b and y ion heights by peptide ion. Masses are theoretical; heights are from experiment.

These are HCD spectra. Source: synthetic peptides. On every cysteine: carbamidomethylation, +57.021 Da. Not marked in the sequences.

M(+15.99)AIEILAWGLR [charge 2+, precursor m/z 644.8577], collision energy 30
175.119  10% <y1>
219.080  48% <b2>
288.203  2% <y2>
332.164  63% <b3>
345.224  14% <y3>
461.206  21% <b4>
531.304  22% <y4>
574.291  7% <b5>
602.341  34% <y5>
687.375  2% <b6>
715.425  53% <y6>
758.412  2% <b7>
828.509  42% <y7>
957.552  100% <y8>
1070.636  46% <y9>
1141.673  9% <y10>

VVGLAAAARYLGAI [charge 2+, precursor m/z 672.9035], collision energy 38
132.102  19% <y1>
199.144  63% <b2>
203.139  7% <y2>
256.166  100% <b3>
260.160  3% <y3>
369.250  4% <b4>
373.245  1% <y4>
440.287  2% <b5>
511.324  2% <b6>
536.308  2% <y5>
582.361  1% <b7>
692.409  8% <y6>
763.446  22% <y7>
809.499  6% <b9>
834.483  37% <y8>
905.520  60% <y9>
972.562  4% <b10>
976.557  83% <y10>
1085.647  3% <b11>
1089.641  7% <y11>
1142.668  4% <b12>
1146.663  73% <y12>
1213.705  2% <b13>
1245.731  3% <y13>

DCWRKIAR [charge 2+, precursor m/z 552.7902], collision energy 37
175.119  78% <y1>
246.156  11% <y2>
276.065  12% <b2>
359.240  9% <y3>
415.261  8% <y6++>
487.335  16% <y4>
495.277  100% <y7++>
746.340  8% <b5>
859.424  6% <b6>
930.461  9% <b7>

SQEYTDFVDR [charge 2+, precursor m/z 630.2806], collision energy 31
175.119  23% <y1>
216.098  85% <b2>
290.146  9% <y2>
345.140  31% <b3>
376.682  1% <y6++>
389.214  9% <y3>
458.214  1% <y7++>
508.204  2% <b4>
536.283  37% <y4>
586.765  1% <y9++>
609.251  1% <b5>
651.310  27% <y5>
724.278  1% <b6>
752.357  59% <y6>
915.421  67% <y7>
1044.463  100% <y8>

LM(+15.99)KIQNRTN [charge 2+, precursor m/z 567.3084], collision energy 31
133.061  73% <y1>
261.127  24% <b2>
437.249  43% <y7++>
510.766  40% <y8++>
632.311  86% <y5>
745.395  92% <y6>
873.490  100% <y7>

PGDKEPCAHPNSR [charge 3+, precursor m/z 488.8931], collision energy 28
155.081  6% <b2>
175.119  3% <y1>
237.127  3% <y4++>
270.108  12% <b3>
305.656  6% <y5++>
392.668  4% <b7++>
398.203  5% <b4>
428.187  3% <b8++>
469.717  53% <y8++>
473.247  100% <y4>
496.716  38% <b9++>
527.246  11% <b5>
534.238  6% <y9++>
598.285  25% <y10++>
610.306  13% <y5>
655.799  26% <y11++>
684.310  57% <y12++>
855.367  7% <b8>
938.426  21% <y8>